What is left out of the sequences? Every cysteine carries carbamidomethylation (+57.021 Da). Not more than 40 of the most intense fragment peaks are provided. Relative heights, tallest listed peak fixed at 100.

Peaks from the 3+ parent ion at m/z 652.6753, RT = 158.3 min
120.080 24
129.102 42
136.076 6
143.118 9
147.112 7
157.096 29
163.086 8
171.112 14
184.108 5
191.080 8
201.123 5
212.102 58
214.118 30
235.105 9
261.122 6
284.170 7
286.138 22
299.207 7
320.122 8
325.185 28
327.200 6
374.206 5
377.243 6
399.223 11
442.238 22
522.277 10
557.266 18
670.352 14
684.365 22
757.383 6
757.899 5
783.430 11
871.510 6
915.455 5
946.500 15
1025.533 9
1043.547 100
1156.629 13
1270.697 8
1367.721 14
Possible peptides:
#1 [+43.0058]-LGLDFPNLPYLIDGTHK | secure
Monoisotopic mass: 1955.0153 Da | Error: -5.7 ppm | Intensity explained: 89% | Cleavages seen: 14 of 16 | From protein: Glutathione S-transferase Mu 2 (GSTM2, P28161) | Location: 53-69 | Measured neutral mass: 1955.004 Da | Stretches of unproven order: P6-N7, G14-T15
Explained peaks: 120.080: F immonium, 129.102: a1, 136.076: Y immonium, 143.118: internal GL-28, 147.112: y1, 157.096: b1, 171.112: internal GL, 184.108: y3-18^2, 212.102: internal PN, 214.118: b2, 261.122: internal PY, 284.170: y2, 286.138: internal GLD, 299.207: a3, 325.185: internal PNL, 327.200: b3, 374.206: internal LPY, 399.223: internal LIDG, 442.238: y4, 522.277: y9^2, 557.266: y5, 670.352: y6, 684.365: y12^2, 757.899: y13^2, 783.430: y7, 946.500: y8, 1025.533: y9-18, 1043.547: y9, 1156.629: y10, 1367.721: y12

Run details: Sample source (organism): Homo sapiens. Experimental condition: run type: fraction series; strain: HEK293; material: cells; dose: 1 mg peptide; fraction: 01. The proteins were cleaved with trypsin. Spectra were acquired by HCD fragmentation.